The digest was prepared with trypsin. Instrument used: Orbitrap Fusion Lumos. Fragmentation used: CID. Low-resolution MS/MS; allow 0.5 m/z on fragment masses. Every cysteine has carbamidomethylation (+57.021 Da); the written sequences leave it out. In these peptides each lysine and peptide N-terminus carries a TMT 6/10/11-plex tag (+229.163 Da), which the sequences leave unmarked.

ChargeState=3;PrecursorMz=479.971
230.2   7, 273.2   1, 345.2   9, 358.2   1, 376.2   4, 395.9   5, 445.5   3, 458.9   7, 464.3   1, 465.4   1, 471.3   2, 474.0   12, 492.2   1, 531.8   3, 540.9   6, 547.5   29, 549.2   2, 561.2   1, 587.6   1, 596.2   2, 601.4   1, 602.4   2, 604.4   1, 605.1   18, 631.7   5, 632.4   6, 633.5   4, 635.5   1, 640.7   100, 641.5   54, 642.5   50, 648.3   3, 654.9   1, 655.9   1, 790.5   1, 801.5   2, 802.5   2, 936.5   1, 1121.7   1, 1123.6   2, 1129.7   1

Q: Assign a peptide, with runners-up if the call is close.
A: DFGVGKK, probability 0.99

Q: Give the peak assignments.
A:
345.2: b1
376.2: y1
395.9: y3²⁺
445.5: y4²⁺
531.8: b6²⁺
547.5: y6²⁺
648.3: b4

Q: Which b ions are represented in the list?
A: b1, b4 and b6.

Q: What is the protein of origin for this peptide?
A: Cytochrome P450 2D26 (Cyp2d26, P10634), residues 144 to 150.

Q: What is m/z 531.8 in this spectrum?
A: Identity of m/z 531.8: b6²⁺ - the first 6 residues (DFGVGK), charge 2+.